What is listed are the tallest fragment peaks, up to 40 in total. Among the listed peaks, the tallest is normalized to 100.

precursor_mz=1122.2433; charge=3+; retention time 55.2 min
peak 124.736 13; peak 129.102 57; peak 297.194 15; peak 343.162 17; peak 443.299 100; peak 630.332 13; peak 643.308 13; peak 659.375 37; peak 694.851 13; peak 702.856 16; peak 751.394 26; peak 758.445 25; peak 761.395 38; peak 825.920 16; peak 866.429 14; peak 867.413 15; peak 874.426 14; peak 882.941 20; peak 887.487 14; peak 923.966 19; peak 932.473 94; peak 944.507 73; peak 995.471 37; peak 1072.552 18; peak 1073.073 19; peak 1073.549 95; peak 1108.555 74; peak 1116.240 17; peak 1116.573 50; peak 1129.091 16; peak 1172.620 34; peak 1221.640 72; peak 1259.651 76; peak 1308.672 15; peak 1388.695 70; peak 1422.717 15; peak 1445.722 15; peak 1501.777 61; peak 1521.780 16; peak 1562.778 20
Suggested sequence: KLSFSSSEEIISNVENVLESVEGEVSEPAKK, confident, 99%
Calculated monoisotopic mass: 3363.6933 Da
Precursor error: +4.4 ppm
Explained intensity: 93%
Cleavages seen: 19 of 30
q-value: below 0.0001
Protein match: A-type ATP synthase subunit I (atpI, Q6LYF2)
Species: Methanococcus maripaludis
Residues the ladder does not order: K1-E8, S26-E27, P28-K31
Matched peaks: y1-H2O 129.102, internal PAK 297.194, internal NVE 343.162, y4 443.299, y12++ 630.332, y6 659.375, y13++ 694.851, b13-H2O++ 702.856, y14++ 751.394, y7 758.445, b14++ 761.395, b15++ 825.920, b8 866.429, b16-NH3++ 874.426, b16++ 882.941, y8 887.487, b17-NH3++ 923.966, b17++ 932.473, y9 944.507, b9 995.471, y20++ 1072.552, y10 1073.549, b10 1108.555, p-H2O+++ 1116.240, p-NH3+++ 1116.573, y21++ 1129.091, y11 1172.620, b11 1221.640, y12 1259.651, b12 1308.672, y13 1388.695, b13 1422.717, y14 1501.777, b14 1521.780

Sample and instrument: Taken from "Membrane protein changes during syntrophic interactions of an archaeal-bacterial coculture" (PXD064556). The study's record names Nitratidesulfovibrio vulgaris str. Hildenborough and Methanococcus maripaludis S2. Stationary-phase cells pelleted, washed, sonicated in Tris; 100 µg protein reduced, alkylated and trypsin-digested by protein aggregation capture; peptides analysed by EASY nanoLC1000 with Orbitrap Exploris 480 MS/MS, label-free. Experimental condition: treatment: monoculture; material: whole cells; medium: CCMA medium, anaerobic, 37 °C; time: stationary phase. The proteins were cleaved with trypsin. Instrument and fragmentation method: Orbitrap Exploris 480, HCD.